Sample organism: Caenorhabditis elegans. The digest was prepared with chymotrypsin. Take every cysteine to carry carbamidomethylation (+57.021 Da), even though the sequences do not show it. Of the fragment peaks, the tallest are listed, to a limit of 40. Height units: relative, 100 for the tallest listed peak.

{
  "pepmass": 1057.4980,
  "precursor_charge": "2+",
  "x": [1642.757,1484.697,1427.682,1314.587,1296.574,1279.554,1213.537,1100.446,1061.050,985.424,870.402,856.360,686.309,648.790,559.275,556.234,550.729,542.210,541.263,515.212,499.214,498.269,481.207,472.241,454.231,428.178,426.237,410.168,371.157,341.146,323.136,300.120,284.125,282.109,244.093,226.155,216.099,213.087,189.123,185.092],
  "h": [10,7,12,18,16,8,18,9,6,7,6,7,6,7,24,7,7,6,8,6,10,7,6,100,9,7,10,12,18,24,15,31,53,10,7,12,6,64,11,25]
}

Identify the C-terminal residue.
L/I, leucine or isoleucine.

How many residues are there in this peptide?
It contains 21 residues.

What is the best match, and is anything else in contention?
* APKNSQEDDDLTIGASPDAGL (confident, 99%)

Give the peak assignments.
y5 at 472.241; internal-PD at 213.087; internal-PDA at 284.125; internal-SPD at 300.120; internal-SP at 185.092; internal-PDAG at 341.146; y6 at 559.275; b12 at 1314.587; b11 at 1213.537; internal-ASPD at 371.157; b12-H2O at 1296.574; b13 at 1427.682; internal-PK at 226.155; y2 at 189.123; internal-SPD-H2O at 282.109; b16 at 1642.757; b10 at 1100.446; y5-H2O at 454.231; y6-H2O at 541.263; b12-H2O(2+) at 648.790; b10(2+) at 550.729; b14 at 1484.697; internal-DAG at 244.093; b9 at 985.424; b5 at 498.269; b8 at 870.402; internal-SQ at 216.099; b10-NH3(2+) at 542.210

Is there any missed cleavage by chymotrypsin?
No cut occurred after L11, so the count is 1.

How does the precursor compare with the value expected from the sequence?
Since the calculated m/z is 1057.4978, the error works out to +0.2 ppm.

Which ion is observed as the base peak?
m/z 472.241, ion y5, the last 5 residues (PDAGL), charge 1+.